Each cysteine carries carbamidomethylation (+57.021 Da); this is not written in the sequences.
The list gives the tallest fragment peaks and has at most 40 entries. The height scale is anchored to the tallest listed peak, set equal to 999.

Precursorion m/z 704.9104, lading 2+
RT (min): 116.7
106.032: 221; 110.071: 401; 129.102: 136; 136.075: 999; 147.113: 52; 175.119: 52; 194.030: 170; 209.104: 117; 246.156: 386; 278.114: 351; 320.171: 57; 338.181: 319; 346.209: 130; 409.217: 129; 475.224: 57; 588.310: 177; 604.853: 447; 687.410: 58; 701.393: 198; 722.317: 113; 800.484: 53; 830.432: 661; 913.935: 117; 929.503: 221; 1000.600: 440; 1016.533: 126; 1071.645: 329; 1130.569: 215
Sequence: LSHASLIIIDAQK
Match probability: 99%
Modified residues: none; Molecular formula: C63H109N17O19; Calculated mass: 1407.8086 Da; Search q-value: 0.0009; Taxon: Pseudomonas putida; Neutral mass: 1407.806 Da; Residues the ladder does not order: L1-S2, S5-L6, I8-D10, A11-Q12
Labelled peaks:
110.07  imm. H
129.10  y1-H2O
147.11  y1
320.17  b3-H2O
338.18  b3
346.21  y3
409.22  b4
604.85  y11(2+)
687.41  y6
800.48  y7
1000.60  y9
1071.65  y10

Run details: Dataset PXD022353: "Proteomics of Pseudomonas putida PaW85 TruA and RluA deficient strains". In terms of species, the sample is from Pseudomonas putida KT2440. Recorded for this sample: strain: PaW85 (KT2440 isogenic); material: whole cells; genotype: rluA deletion; medium: M9 glucose + casamino acids; time: mid-log phase. enzyme=trypsin. Spectra from LTQ Orbitrap XL.